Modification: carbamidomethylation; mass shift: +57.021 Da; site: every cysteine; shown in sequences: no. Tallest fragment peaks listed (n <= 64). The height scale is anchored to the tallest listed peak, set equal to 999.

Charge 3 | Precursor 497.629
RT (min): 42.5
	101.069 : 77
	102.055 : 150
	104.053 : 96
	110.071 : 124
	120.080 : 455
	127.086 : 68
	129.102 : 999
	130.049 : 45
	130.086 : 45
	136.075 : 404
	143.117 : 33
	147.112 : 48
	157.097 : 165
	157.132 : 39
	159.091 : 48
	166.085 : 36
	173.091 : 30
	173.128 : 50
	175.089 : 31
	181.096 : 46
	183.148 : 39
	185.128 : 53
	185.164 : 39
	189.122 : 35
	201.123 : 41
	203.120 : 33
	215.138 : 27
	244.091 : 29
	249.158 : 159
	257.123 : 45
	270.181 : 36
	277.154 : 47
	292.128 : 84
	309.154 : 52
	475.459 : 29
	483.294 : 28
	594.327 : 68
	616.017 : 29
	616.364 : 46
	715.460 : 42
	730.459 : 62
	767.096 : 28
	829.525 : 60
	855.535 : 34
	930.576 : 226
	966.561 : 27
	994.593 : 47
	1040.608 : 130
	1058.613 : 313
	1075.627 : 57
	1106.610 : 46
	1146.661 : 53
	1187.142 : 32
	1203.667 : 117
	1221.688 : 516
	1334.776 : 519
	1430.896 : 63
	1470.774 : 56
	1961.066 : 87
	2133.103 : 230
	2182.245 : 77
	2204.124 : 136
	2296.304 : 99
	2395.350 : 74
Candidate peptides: {"GVLYQTVSRKVALG": "99%"}
Elemental formula: C67H115N19O19
Share of listed intensity explained: 58%
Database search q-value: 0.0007
Source protein: Collagen alpha-1(VI) chain (Col6a1, Q04857)
Residues: 1012-1025
Taxon: Mus musculus
Stretches of unproven order: G1-V2, S8-V11, L13-G14
Peak annotations: a2 129.102 | y12 1334.776 | y11 1221.688 | Y immonium 136.075 | y10 1058.613 | y9 930.576 | b2 157.097 | LY-CO internal 249.158 | y10-H2O 1040.608 | y11-H2O 1203.667 | YQ internal 292.128 | y7 730.459 | y8 829.525 | AL internal 185.128 | TV-CO internal 173.128 | LY internal 277.154 | b11 2+ 616.364 | TV internal 201.123 | AL-CO internal 157.132 | b3 270.181 | y2 189.122

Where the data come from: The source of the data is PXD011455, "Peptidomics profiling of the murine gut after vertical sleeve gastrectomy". The sample under study is from Mus musculus. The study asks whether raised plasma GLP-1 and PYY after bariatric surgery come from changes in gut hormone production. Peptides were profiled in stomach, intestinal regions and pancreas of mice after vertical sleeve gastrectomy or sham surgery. Sample details: extract: 80% acetonitrile supernatant, HLB solid phase extraction, reduced and alkylated peptides. Protease treatment was omitted before the peptides were measured. Run on Q Exactive.